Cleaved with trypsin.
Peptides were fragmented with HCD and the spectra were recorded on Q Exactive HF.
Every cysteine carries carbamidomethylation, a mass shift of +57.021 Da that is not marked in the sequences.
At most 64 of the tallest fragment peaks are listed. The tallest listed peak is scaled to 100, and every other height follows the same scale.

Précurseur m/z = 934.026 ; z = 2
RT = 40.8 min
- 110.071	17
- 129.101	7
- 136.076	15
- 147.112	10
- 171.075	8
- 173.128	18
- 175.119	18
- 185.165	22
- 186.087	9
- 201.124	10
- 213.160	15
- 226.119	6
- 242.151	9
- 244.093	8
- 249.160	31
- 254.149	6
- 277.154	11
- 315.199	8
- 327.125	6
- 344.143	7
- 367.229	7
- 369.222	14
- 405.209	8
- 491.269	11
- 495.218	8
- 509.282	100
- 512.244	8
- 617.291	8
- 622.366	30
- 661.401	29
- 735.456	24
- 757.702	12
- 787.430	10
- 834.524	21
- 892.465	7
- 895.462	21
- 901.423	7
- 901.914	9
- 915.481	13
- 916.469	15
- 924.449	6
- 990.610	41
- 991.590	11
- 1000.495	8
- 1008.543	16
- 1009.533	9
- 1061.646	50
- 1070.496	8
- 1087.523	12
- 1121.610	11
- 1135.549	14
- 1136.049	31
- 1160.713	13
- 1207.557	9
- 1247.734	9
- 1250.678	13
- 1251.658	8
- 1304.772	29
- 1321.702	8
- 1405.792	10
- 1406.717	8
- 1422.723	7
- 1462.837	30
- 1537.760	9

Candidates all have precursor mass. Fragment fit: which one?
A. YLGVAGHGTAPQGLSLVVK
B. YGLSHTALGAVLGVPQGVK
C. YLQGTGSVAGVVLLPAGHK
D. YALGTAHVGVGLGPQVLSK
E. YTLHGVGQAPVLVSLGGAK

Select C (YLQGTGSVAGVVLLPAGHK).

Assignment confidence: 0.99
Fragment matches: 110.071 (Imm-H); 129.101 (y_1-H2O); 136.076 (Imm-Y); 147.112 (y_1); 185.165 (internal VL-CO); 186.087 (internal QG); 213.160 (internal VL); 226.119 (internal PAG); 242.151 (internal LQ); 249.160 (a_2); 277.154 (b_2); 405.209 (b_3); 509.282 (y_5); 622.366 (y_6); 735.456 (y_7); 787.430 (y_17-NH3(2+)); 834.524 (y_8); 916.469 (b_10-H2O); 990.610 (y_10); 1061.646 (y_11); 1160.713 (y_12); 1247.734 (y_13); 1304.772 (y_14); 1405.792 (y_15); 1462.837 (y_16)
Looks chimeric with: SLQDTAELLSLENHPAK, charge 2, m/z 933.47; its peaks: 201.124 (b_2); 895.462 (y_8); 1008.543 (y_9); 1250.678 (y_11); 1321.702 (y_12)